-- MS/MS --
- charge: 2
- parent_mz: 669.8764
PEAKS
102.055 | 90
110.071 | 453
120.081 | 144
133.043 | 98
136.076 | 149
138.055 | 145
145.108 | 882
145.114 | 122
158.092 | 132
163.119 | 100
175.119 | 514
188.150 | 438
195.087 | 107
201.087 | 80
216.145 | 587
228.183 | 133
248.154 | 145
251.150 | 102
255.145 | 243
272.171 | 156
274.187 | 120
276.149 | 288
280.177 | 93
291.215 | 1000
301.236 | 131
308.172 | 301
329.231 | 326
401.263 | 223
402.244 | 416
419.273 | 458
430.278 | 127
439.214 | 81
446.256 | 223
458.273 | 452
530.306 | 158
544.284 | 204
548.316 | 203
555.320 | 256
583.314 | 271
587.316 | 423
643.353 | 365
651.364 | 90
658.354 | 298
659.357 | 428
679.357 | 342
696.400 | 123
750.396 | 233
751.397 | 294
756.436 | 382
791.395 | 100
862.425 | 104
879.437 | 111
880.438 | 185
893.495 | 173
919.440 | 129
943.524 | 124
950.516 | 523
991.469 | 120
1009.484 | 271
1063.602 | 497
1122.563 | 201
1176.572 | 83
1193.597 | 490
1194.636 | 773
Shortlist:
1. (+144.10)-MLGHLVSNAPR: 99%
Modified residues: an iTRAQ 4-plex tag on the N-terminus
Chemical formula: C55[13C]3H99N18[15N]O15S
Precursor error: +1.7 ppm
Bond coverage: 8 of 10
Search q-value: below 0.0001
Source protein: Serine/threonine-protein kinase mTOR (Mtor, Q9JLN9)
Location: 756-766
Precursor neutral mass: 1337.738 Da
Order not fixed by the main ion series: S7-A9
Annotated peaks: 110.071 immonium H, 145.108 tag ion, 158.092 y(1)-17, 175.119 y(1), 248.154 a(1), 255.145 y(2)-17, 272.171 y(2), 276.149 b(1), 308.172 internal LGH, 446.256 b(3), 544.284 y(5), 555.320 a(4), 583.314 b(4), 643.353 y(6), 696.400 b(5), 756.436 y(7), 893.495 y(8), 950.516 y(9), 1063.602 y(10)

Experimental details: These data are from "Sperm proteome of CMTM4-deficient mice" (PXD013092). Taxon: Mus musculus. Digest: trypsin. Spectrometer: Q Exactive.